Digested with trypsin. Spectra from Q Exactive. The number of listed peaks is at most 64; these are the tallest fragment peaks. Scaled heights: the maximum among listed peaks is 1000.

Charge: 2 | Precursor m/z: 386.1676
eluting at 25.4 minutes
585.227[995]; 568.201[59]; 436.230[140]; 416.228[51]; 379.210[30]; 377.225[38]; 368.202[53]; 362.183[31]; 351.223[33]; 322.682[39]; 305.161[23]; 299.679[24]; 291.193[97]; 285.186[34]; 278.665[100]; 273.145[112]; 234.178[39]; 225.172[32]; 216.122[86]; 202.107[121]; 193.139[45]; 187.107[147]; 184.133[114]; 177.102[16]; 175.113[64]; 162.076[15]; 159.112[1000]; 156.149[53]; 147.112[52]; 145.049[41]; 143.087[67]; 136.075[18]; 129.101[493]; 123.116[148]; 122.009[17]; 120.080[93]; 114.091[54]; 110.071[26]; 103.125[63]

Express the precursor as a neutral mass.
770.321 Da [(m/z − 1.00728) × 2].

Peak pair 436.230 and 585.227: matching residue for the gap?
The gap equals 148.997 and corresponds to cysteine (C) with methylthio (MMTS) blocking, which has a residue mass of 148.997.

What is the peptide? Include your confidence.
1. SVC(+45.99)GGFR | probable, 85%

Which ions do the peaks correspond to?
159.112  a2
585.227  y5
187.107  b2
436.230  y4
120.080  imm F
568.201  y5-17
362.183  y3-17
379.210  y3
305.161  y2-17

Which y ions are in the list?
y3, y4 and y5.

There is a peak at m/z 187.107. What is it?
The ion at m/z 187.107 is b2, corresponding to the first 2 residues (SV), charge 1+.

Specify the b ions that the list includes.
b2.